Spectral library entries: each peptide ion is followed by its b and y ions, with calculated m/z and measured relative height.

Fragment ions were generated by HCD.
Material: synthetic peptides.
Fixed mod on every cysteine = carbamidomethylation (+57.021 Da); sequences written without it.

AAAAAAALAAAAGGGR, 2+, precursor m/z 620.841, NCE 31
143.081 18 b2
175.119 13 y1
214.119 48 b3
285.156 56 b4
289.162 5 y3
346.183 23 y4
356.193 61 b5
417.220 30 y5
427.230 57 b6
488.258 39 y6
498.267 43 b7
559.295 67 y7
611.351 29 b8
630.332 100 y8
682.388 14 b9
743.416 70 y9
814.453 71 y10
885.490 61 y11
956.527 32 y12
1027.564 8 y13

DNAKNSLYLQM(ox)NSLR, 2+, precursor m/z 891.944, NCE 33
175.119 24 y1
230.077 100 b2
288.203 9 y2
301.114 41 b3
375.235 12 y3
429.209 8 b4
489.278 19 y4
543.252 31 b5
630.284 15 b6
636.313 18 y5
741.890 27 y12++
743.368 9 b7
764.372 34 y6
777.409 10 y13++
834.430 7 y14++
877.456 47 y7
906.432 5 b8
1019.516 6 b9
1040.519 70 y8
1147.574 3 b10
1153.603 27 y9
1240.635 48 y10
1354.678 71 y11
1482.773 8 y12

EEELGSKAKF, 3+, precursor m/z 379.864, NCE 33
166.086 100 y1
183.113 5 y3++
247.160 6 y4++
259.092 15 b2
290.676 21 y5++
294.181 36 y2
319.187 81 y6++
365.218 38 y3
375.729 27 y7++
440.250 2 y8++
486.753 10 b9++
493.313 30 y4
580.345 17 y5
637.367 77 y6
750.451 10 y7

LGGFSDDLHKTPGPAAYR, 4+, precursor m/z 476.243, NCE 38
171.113 14 b2
175.119 18 y1
228.134 5 b3
289.158 17 y5++
317.669 1 y6++
338.182 6 y2
366.195 12 y7++
366.533 1 y10+++
375.203 2 b4
409.219 17 y3
416.719 1 y8++
480.257 24 y4
549.296 6 y10++
577.309 28 y5
605.838 2 y11++
634.331 36 y6
663.352 1 y12++
711.854 2 b14++
720.865 1 y13++
731.383 100 y7
747.373 1 b15++
764.381 10 y14++
832.431 46 y8
960.526 29 y9
1097.585 6 y10